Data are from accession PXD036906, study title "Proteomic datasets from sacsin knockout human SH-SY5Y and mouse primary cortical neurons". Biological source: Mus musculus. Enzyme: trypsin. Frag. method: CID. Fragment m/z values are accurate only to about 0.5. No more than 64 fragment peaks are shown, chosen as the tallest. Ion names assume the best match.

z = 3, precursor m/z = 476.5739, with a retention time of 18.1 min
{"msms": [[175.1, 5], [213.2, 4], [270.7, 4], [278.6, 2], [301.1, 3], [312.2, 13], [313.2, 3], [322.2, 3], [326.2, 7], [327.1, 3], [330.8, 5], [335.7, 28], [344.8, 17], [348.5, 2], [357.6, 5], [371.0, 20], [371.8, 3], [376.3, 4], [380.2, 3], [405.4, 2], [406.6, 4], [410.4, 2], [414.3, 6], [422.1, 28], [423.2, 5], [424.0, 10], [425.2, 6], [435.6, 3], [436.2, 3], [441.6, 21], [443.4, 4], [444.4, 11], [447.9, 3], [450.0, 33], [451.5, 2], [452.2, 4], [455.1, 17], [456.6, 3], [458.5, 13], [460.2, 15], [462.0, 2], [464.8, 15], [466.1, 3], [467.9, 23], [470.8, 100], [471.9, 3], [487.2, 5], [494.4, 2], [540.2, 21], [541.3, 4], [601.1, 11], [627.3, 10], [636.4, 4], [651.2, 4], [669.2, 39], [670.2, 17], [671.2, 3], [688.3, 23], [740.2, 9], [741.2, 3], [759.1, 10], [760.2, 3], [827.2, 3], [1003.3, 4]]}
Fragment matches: 175.1 [y1+] | 312.2 [y2+] | 540.2 [y4+] | 669.2 [y5+] | 740.2 [y6+] | 827.2 [y7+] | 414.3 [y7++] | 487.2 [b2+] | 601.1 [b3+] | 688.3 [b4+] | 344.8 [b4++] | 759.1 [b5+] | 380.2 [b5++] | 1003.3 [b7+] | 627.3 [b9++] | 371.0 [y6++ or b5-H2O++] | 470.8 [parent-H2O+++] | 541.3 [y4+ 13C] | 741.2 [y6+ 13C] | 760.2 [b5+ 13C]
Proposed peptides:
- [TMT6plex]-QENSAEDLHR: near certain
Modified residues: a TMT 6/10/11-plex tag on the N-terminus
Calculated mass: 1426.7004 Da
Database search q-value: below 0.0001
From protein: Protein DOP1B (Dop1b, Q3UHQ6)
Protein positions: 1016-1025
Organism: Mus musculus